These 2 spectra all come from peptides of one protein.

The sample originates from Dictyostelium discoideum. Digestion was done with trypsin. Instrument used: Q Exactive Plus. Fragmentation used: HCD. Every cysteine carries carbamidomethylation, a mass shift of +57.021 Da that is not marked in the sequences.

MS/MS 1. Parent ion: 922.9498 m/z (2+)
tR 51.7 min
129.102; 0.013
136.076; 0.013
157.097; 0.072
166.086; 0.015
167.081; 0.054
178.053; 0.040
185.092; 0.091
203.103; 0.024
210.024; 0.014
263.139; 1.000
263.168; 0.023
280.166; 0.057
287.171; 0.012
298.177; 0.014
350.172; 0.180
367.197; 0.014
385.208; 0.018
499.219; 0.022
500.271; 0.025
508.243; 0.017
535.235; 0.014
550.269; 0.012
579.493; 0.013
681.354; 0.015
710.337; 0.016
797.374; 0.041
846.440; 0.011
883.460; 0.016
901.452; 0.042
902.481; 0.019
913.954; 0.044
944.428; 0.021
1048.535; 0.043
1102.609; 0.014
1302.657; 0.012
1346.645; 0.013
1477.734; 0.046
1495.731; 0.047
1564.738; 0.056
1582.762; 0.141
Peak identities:
166.086,y1
185.092,b2-H2O
203.103,b2
263.139,y2
280.166,internal PSL-H2O
298.177,internal PSL
350.172,y3
385.208,internal PSLS
500.271,b5
508.243,y5
710.337,y7
797.374,y8
883.460,b10-H2O
913.954,precursor-H2O²⁺
944.428,y9
1048.535,b11
1495.731,b16
1564.738,b17-H2O
1582.762,b17
Top hit: TTPSLSSGGLFSTTSASPF
Reliability: high

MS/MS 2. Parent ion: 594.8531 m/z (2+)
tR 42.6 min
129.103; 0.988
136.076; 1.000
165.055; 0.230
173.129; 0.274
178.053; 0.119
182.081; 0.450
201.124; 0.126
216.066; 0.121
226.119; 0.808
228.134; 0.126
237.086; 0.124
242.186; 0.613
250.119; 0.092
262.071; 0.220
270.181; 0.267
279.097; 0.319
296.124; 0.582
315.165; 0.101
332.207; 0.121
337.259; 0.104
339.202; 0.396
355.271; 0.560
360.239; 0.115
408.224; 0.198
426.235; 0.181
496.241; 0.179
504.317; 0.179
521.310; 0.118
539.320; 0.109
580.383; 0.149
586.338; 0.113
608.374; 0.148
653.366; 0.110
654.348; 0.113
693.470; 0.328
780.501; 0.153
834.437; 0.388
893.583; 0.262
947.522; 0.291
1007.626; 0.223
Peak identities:
136.076,imm(Y)
173.129,internal IS-CO
182.081,y1
201.124,internal IS
226.119,internal PQ
228.134,internal IN
242.186,b2
279.097,y2-NH3
296.124,y2
315.165,internal SIN
337.259,b3-H2O
339.202,internal IPQ
355.271,b3
426.235,internal PQIS
496.241,y4
504.317,b9²⁺
539.320,internal PQISI
580.383,b5
586.338,precursor-NH3²⁺
653.366,internal PQISIN
693.470,b6
780.501,b7
834.437,y7
893.583,b8
947.522,y8
1007.626,b9
Top hit: IKIPQISINY
Reliability: high

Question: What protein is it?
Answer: Nuclear pore complex protein DDB_G0274915 (DDB_G0274915, Q555D2).